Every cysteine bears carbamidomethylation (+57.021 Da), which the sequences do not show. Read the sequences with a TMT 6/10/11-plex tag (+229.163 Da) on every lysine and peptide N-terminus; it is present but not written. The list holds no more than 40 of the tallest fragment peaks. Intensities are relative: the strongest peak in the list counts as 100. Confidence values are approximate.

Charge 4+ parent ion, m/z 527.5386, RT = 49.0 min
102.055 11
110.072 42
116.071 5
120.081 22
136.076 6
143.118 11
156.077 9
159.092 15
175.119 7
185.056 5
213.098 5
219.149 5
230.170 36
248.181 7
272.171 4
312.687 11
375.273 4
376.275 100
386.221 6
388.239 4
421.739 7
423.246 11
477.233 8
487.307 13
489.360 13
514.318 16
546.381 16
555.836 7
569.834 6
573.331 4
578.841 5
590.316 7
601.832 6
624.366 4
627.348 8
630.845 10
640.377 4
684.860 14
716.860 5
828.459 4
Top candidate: SCLVRPLM(+15.99)N(+0.98)DEGLK
Certainty: more likely than not, 70%
Not ruled out: SCLVRP(+15.99)LMN(+0.98)DEGLK (less likely, 25%)
The peaks do not settle the modification site.
Protein match: Aldehyde dehydrogenase, dimeric NADP-preferring (ALDH3A1, P30838) | Protein positions: 427-440 | Precursor neutral mass: 2106.125 Da
Fragment matches (first sequence):
m/z 376.275: y1+
m/z 230.170: whole tag
m/z 546.381: y3+
m/z 489.360: y2+
m/z 423.246: b5++
m/z 102.055: immonium E
m/z 477.233: b2+
m/z 590.316: b3+
m/z 601.832: b8++
m/z 716.860: b10++
m/z 828.459: b5-NH3+

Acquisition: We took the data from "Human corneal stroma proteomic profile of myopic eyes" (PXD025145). The sample is from Homo sapiens. Sample conditions: run type: fraction series; material: corneal stroma tissue (surgical lenticule); clinical group: myopia; tmt channels: low myopia (3 pools) and high myopia (3 pools); fraction: fraction 8. The protein sample was treated with trypsin for digestion. Precursors were fragmented using HCD; instrument: Q Exactive.